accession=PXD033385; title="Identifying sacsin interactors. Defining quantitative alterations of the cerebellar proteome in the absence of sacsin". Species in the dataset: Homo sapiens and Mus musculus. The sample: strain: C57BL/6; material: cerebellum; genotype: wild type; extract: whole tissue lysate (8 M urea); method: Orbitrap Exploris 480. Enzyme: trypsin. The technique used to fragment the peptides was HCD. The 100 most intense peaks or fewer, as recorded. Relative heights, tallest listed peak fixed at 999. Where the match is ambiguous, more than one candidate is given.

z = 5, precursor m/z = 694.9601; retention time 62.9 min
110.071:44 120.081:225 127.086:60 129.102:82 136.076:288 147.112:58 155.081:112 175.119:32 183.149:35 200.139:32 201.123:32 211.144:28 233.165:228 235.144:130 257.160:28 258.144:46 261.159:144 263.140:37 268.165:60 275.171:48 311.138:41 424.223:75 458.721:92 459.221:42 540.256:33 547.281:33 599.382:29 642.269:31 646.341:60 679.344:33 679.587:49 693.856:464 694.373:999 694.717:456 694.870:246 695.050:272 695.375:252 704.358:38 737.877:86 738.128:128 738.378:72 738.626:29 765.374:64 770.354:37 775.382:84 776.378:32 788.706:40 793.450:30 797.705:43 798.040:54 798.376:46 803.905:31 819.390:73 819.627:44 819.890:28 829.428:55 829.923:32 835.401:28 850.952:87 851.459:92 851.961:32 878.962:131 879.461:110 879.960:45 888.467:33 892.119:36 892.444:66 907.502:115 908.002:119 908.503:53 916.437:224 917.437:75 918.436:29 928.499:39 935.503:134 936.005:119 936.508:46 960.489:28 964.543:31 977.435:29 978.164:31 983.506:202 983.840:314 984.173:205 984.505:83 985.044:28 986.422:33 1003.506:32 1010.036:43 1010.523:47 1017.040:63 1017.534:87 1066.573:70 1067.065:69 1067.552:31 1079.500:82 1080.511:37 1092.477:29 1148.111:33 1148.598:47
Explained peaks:
147.112: y(1)
275.171: y(2)
704.358: y(6)
819.390: y(7)
916.437: y(8)
458.721: y(8)^2+
1079.500: y(9)
540.256: y(9)^2+
983.506: y(25)^3+
261.159: b(2)
424.223: b(3)
129.102: y(1)-H2O
257.160: y(2)-H2O
258.144: y(2)-NH3
1017.534: b(17)-H2O^2+
233.165: a(2)
642.269: internal PDGKED
120.081: Imm-F
136.076: Imm-Y
459.221: y(8)^2+ M+1
917.437: y(8) M+1
918.436: y(8) M+2
983.840: y(25)^3+ M+1
984.173: y(25)^3+ M+2
984.505: y(25)^3+ M+3
1080.511: y(9) M+1
Ranked matches: {"LFYVPQRPYMTLGTLRDQVIYPDGKEDQK": "90%"}
PTMs: none
Elemental formula: C158H244N40O46S
Theoretical neutral mass: 3469.7704 Da
Mass error: -1.8 ppm
Intensity explained: 31%
From protein: ATP-binding cassette sub-family D member 3 (Abcd3, P55096)
Order not fixed by the main ion series: L1-F2, P5-I20, G24-D27